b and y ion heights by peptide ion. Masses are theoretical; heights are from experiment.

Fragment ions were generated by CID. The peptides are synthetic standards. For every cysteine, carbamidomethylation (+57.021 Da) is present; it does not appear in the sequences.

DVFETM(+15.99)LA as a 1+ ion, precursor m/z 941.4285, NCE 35
350.17(1) "y3"
451.22(5) "y4"
580.26(2) "y5"
592.26(5) "b5"
727.33(16) "y6"
739.30(25) "b6"
852.38(100) "b7"

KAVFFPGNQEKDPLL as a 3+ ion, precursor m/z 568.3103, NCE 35
342.24(1) "y3"
421.73(2) "y7^2+"
446.28(2) "b4"
495.26(4) "b9^2+"
555.79(3) "y10^2+"
559.79(3) "b10^2+"
585.36(3) "y5"
593.34(3) "b5"
629.33(2) "y11^2+"
681.35(8) "b12^2+"
714.40(4) "y6"
729.87(18) "b13^2+"
786.41(100) "b14^2+"
787.91(9) "y14^2+"

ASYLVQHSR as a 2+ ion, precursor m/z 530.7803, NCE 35
175.12(10) "y1"
262.15(20) "y2"
322.14(18) "b3"
370.21(32) "y6^2+"
399.21(40) "y3"
400.21(8) "b7^2+"
435.22(27) "b4"
443.72(8) "b8^2+"
451.75(80) "y7^2+"
495.26(43) "y8^2+"
527.27(8) "y4"
626.34(100) "y5"
662.35(5) "b6"
739.42(50) "y6"
799.41(20) "b7"
886.44(10) "b8"
902.48(15) "y7"

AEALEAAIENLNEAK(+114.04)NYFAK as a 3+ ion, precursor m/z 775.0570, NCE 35
272.12(12) "b3"
365.22(3) "y3"
385.21(9) "b4"
442.73(2) "y6^2+"
478.25(6) "y7^2+"
514.25(8) "b5"
528.28(3) "y4"
542.77(5) "y8^2+"
585.29(10) "b6"
599.80(15) "y9^2+"
642.32(6) "y5"
656.33(20) "b7"
713.36(25) "y11^2+"
834.42(28) "y13^2+"
869.94(66) "y14^2+"
884.46(4) "y6"
898.45(6) "b9"
905.46(52) "y15^2+"
955.50(4) "y7"
969.98(51) "y16^2+"
979.98(1) "b17^2+"
1012.49(1) "b10"
1026.52(44) "y17^2+"
1053.51(3) "b18^2+"
1062.04(100) "y18^2+"
1084.54(3) "y8"
1125.58(3) "b11"
1126.56(3) "y19^2+"
1198.59(2) "y9"

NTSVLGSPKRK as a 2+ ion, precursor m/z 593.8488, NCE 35
216.10(19) "b2"
303.13(6) "b3"
393.25(2) "y7^2+"
402.20(9) "b4"
442.75(9) "b9^2+"
486.30(34) "y9^2+"
515.28(9) "b5"
520.80(28) "b10^2+"
528.36(32) "y4"
536.83(15) "y10^2+"
572.30(17) "b6"
615.39(17) "y5"
659.34(2) "b7"
672.42(100) "y6"
756.39(6) "b8"
785.50(72) "y7"
884.48(19) "b9"
971.60(17) "y9"
1040.58(6) "b10"